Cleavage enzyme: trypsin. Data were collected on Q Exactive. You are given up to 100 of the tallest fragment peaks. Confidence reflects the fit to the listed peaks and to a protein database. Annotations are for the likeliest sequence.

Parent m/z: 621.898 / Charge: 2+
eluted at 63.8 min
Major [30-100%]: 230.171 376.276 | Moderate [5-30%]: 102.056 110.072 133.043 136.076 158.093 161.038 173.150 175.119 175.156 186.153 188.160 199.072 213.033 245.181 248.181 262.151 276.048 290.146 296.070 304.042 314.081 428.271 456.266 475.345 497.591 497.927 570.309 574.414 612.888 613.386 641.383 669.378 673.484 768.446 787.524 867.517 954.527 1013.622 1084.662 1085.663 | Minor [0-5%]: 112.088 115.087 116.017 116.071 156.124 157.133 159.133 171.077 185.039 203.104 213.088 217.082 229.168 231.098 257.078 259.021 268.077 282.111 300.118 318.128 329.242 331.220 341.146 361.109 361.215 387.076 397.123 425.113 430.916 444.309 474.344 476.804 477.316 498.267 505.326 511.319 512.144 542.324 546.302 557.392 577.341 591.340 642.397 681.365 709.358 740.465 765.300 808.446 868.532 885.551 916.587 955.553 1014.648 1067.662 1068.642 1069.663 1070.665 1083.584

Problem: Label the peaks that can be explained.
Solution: y1 376.28; y2 475.35; y3 574.41; y4 673.48; y5 787.52; b2 456.27; b3 570.31; b4 669.38; b5 768.45; b6 867.52; y3-17 557.39; a2 428.27; a4 641.38; precursor-18^2 612.89; precursor-17^2 613.39; immonium E 102.06; cleaved tag 230.17

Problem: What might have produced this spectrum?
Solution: (tmt)-PENVVVK(tmt) - probable

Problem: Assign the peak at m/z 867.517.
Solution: That's b6 at m/z 867.517, in other words the first 6 residues (PENVVV), charge 1+.

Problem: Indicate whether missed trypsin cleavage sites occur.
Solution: No.

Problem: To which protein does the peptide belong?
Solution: Serpin A3-1 (SERPINA3-1, Q9TTE1), residues 26 to 32 (other genes whose proteins hold it: 7).

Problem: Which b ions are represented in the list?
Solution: b2, b3, b4, b5 and b6.